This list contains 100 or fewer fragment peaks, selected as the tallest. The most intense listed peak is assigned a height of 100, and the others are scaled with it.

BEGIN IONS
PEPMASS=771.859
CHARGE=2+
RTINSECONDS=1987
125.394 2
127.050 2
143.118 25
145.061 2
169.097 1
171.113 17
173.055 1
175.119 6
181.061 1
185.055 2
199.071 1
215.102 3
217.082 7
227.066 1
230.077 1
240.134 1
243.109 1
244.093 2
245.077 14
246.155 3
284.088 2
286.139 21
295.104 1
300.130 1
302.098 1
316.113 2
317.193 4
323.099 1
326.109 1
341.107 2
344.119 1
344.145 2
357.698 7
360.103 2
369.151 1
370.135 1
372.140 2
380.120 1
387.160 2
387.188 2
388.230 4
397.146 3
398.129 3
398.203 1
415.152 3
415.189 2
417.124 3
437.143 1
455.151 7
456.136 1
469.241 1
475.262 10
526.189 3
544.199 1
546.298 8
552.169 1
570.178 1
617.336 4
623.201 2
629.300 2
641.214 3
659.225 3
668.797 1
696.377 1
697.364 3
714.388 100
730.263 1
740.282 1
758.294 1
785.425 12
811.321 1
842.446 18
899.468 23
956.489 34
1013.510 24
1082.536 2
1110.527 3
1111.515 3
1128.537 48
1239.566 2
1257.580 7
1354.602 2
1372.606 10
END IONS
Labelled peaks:
143.118 a2
145.061 internal N(+0.98)G-28
169.097 internal AP
171.113 b2
173.055 internal N(+0.98)G
175.119 y1
215.102 internal VD
217.082 internal DE-28
227.066 internal DE-18
230.077 internal N(+0.98)GG
240.134 internal APA
243.109 internal GGGA
245.077 internal DE
246.155 y2
284.088 internal EN(+0.98)G-18
286.139 b3
302.098 internal EN(+0.98)G
317.193 y3
344.145 internal VDE
360.103 internal DEN(+0.98)
388.230 y4
398.203 internal PAASA
417.124 internal DEN(+0.98)G
469.241 internal PAASAA
475.262 y5
546.298 y6
617.336 y7
629.300 y15^2+
696.377 y8-18
697.364 y8-17
714.388 y8
740.282 b9-18
758.294 b9
785.425 y9
811.321 b10-18
842.446 y10
899.468 y11
956.489 y12
1013.510 y13
1110.527 y14-18
1111.515 y14-17
1128.537 y14
1239.566 y15-18
1257.580 y15
1354.602 y16-18
1372.606 y16
Potential peptides: {"AVDEN(+0.98)GGGGAPAASAAAR": "very strong, 99%"}
PTMs: deamidation on N5
Molecular formula: C61H99N21O26
Bond coverage: 16 of 17
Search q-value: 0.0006
Protein match: non-specific serine/threonine protein kinase (AXG93_3444s1000, A0A176VZE2)
Location: 197-214
Taxon: Marchantia polymorpha
Stretches of unproven order: A1-V2

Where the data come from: Sample species: Marchantia polymorpha. The protease here was trypsin. MS2 spectra: HCD, acquired on Orbitrap Exploris 480.